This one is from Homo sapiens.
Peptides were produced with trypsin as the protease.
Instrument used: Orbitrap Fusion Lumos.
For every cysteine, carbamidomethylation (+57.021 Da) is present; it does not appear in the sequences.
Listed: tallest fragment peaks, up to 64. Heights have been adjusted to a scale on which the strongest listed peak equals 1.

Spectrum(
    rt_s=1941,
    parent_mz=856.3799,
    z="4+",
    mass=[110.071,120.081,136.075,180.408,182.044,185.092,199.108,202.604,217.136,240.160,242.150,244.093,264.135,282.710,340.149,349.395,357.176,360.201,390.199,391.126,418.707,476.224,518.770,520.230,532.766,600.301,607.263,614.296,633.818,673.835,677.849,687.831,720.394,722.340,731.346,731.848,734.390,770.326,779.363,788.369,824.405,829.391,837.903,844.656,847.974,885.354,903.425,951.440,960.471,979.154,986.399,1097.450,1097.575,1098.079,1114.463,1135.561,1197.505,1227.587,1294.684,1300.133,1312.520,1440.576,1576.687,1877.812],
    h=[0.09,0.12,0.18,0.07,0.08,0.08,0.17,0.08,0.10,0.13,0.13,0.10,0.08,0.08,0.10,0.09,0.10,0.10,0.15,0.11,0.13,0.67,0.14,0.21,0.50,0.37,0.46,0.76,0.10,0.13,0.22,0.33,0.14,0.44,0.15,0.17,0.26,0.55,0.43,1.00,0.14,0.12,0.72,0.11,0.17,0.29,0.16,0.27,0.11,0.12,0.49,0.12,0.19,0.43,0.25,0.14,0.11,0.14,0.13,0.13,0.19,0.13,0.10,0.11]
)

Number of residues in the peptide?
Peptide length = 29 residues.

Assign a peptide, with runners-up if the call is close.
RVSQGHNGDLYFSNVMLQDM(+15.99)QTDYSCNAR (0.95)

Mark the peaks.
y3 (360.201) | y4 (520.230) | y5 (607.263) | y6 (770.326) | y7 (885.354) | y8 (986.399) | y9 (1114.463) | b7 2+ (390.199) | b8 2+ (418.707) | b9 (951.440) | b9 2+ (476.224) | b10 2+ (532.766) | b11 (1227.587) | b11 2+ (614.296) | b12 2+ (687.831) | b13 2+ (731.346) | b14 2+ (788.369) | b15 2+ (837.903) | b16 2+ (903.425) | y11-CH4SO (1312.520) | y12-CH4SO (1440.576) | b2-NH3 2+ (120.081) | b13-H2O 2+ (722.340) | b14-H2O 2+ (779.363) | b15-NH3 2+ (829.391) | internal LQ (242.150) | internal QD (244.093) | internal LQD (357.176) | internal QDM(+15.99) (391.126) | H immonium (110.071) | Y immonium (136.075) | b13 2+ isotope (731.848)

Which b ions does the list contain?
b7, b8, b9, b10, b11, b12, b13, b14, b15 and b16.